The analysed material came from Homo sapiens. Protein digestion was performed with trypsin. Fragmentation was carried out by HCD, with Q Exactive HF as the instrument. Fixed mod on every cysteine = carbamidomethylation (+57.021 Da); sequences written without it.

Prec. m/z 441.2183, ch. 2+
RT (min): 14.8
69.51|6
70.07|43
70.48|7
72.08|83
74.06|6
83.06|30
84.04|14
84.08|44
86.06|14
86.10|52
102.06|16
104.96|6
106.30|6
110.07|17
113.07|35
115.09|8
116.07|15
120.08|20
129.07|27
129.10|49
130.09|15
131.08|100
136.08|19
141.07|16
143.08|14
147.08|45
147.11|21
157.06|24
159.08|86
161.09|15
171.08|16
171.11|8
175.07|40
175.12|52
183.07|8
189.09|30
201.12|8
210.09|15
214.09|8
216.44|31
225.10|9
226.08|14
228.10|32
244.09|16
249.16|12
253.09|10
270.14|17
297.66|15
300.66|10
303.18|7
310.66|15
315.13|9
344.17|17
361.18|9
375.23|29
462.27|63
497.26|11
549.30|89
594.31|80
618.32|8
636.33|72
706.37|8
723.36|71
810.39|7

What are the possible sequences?
ASSSSSSIR, probability 99%

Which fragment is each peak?
immonium L/I at 86.10, a2 at 131.08, b2-H2O at 141.07, internal SS-CO at 147.08, internal SS-H2O at 157.06, b2 at 159.08, internal SS at 175.07, y1 at 175.12, internal SI at 201.12, b3-H2O at 228.10, b4-H2O at 315.13, y3 at 375.23, y4 at 462.27, y5 at 549.30, y6-H2O at 618.32, y6 at 636.33, y7 at 723.36